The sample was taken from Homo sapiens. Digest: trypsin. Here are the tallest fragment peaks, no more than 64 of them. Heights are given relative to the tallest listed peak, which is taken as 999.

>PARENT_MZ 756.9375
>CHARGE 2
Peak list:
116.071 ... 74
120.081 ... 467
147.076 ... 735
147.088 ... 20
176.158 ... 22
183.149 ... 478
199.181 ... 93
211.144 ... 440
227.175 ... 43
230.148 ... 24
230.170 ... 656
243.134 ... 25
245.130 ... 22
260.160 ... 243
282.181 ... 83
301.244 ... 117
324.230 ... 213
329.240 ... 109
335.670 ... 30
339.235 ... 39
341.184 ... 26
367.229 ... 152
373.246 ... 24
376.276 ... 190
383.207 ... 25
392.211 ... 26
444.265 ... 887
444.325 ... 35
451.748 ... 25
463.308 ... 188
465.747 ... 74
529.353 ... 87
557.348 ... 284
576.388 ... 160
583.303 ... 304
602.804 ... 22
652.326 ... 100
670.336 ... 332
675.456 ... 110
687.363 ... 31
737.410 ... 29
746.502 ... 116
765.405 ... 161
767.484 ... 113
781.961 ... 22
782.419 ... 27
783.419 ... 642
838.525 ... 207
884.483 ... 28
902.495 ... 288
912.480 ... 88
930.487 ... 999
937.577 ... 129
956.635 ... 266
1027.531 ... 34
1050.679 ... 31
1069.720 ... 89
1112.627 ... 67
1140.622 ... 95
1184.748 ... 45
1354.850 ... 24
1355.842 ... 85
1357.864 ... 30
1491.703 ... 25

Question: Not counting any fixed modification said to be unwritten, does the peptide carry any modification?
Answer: Yes, the peptide bears a TMT 6/10/11-plex tag on the N-terminus.

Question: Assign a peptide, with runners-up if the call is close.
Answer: (tmt)-HTDSLFPILLQ
Match confidence: 0.99

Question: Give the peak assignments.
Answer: 120.081 -> F immonium; 147.076 -> y1+; 183.149 -> internal PI-CO; 199.181 -> internal IL-CO; 211.144 -> internal PI; 227.175 -> internal IL; 230.170 -> cleaved tag; 243.134 -> y2-NH3+; 245.130 -> internal FP; 260.160 -> y2+; 324.230 -> internal PIL; 339.235 -> a1+; 367.229 -> b1+; 373.246 -> y3+; 383.207 -> b5-H2O++; 392.211 -> b5++; 465.747 -> b6++; 583.303 -> b3+; 652.326 -> b4-H2O+; 670.336 -> b4+; 765.405 -> b5-H2O+; 783.419 -> b5+; 902.495 -> a6+; 912.480 -> b6-H2O+; 930.487 -> b6+; 1027.531 -> b7+; 1112.627 -> a8+; 1140.622 -> b8+

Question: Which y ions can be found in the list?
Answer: y1, y2 and y3.

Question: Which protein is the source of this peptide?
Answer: Protein VAC14 homolog (VAC14, Q08AM6), residues 439 to 449.

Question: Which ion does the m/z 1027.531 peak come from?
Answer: Peak at m/z 1027.531, assigned b7+: the first 7 residues (HTDSLFP), charge 1+.